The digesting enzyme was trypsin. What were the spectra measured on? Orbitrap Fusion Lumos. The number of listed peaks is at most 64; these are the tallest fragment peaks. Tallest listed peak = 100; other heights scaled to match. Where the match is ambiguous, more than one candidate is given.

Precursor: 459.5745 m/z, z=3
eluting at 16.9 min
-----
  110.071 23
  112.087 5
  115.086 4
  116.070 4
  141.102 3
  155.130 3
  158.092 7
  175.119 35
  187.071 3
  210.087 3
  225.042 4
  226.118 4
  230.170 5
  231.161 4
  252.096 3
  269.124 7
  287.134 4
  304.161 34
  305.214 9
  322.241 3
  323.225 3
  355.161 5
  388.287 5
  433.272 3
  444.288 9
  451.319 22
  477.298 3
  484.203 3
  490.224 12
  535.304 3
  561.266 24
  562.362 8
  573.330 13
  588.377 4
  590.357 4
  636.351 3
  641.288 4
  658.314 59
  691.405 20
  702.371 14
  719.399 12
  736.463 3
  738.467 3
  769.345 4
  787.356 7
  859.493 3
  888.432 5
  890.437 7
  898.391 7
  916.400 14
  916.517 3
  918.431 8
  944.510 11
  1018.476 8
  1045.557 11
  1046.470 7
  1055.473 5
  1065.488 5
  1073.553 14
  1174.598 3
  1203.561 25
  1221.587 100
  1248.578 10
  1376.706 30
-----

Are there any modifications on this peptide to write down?
Reportable modification: yes; a TMTpro tag on the N-terminus.

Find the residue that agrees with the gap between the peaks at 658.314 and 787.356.
The match is glutamate (E): gap 129.042, residue mass 129.043.

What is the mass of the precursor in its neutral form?
1375.702 Da; that is (m/z − 1.00728) times 3.

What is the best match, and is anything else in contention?
[TMTpro]-REEPAGEER
Posterior probability: 0.99

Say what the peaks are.
658.314	y6
175.119	y1
304.161	y2
1376.706	precursor
561.266	y5
691.405	a3
916.400	y8
1073.553	b7
702.371	b3-NH3
573.330	b2-NH3
490.224	y4
719.399	b3
944.510	b6
1045.557	a7
305.214	intact tag
562.362	a2
787.356	y7
898.391	y8-H2O
158.092	y1-NH3
112.087	immonium R-NH3
355.161	internal EPAG
287.134	y2-NH3
641.288	y6-NH3
590.357	b2
769.345	y7-H2O
226.118	internal PAG
231.161	b1++
916.517	a6
187.071	internal GE
484.203	internal PAGEE

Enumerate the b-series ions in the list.
b1, b2, b3, b6 and b7.

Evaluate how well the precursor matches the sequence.
The calculated m/z is 459.5745, so the error is 0.0 ppm.

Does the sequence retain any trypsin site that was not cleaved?
Missed cleavage count: 1; located after R1.